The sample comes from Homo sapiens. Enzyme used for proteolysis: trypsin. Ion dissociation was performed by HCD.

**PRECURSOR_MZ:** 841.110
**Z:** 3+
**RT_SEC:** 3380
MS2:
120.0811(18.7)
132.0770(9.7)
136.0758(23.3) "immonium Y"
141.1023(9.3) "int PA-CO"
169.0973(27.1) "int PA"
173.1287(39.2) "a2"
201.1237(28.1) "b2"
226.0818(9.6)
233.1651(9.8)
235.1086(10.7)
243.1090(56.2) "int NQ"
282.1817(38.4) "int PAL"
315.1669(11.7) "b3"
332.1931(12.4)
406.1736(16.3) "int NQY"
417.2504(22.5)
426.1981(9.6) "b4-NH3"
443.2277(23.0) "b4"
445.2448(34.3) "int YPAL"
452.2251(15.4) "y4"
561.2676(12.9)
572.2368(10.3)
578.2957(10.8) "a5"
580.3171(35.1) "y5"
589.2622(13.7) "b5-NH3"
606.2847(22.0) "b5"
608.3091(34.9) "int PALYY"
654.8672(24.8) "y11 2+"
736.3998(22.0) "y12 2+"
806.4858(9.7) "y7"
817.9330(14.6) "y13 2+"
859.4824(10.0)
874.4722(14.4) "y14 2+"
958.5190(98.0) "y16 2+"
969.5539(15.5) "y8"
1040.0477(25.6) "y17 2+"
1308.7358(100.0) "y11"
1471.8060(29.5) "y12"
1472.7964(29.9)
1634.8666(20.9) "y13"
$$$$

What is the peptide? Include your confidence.
  SLNQYPALYYPELYILKGGYR: confident, 99%

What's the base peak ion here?
The peak at m/z 1308.7358 is assigned to y11, which represents the last 11 residues (PELYILKGGYR), charge 1+.

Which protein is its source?
M-phase inducer phosphatase 3 (CDC25C, P30307), residues 397 to 417.

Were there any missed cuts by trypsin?
Number missed: 1, directly after K17.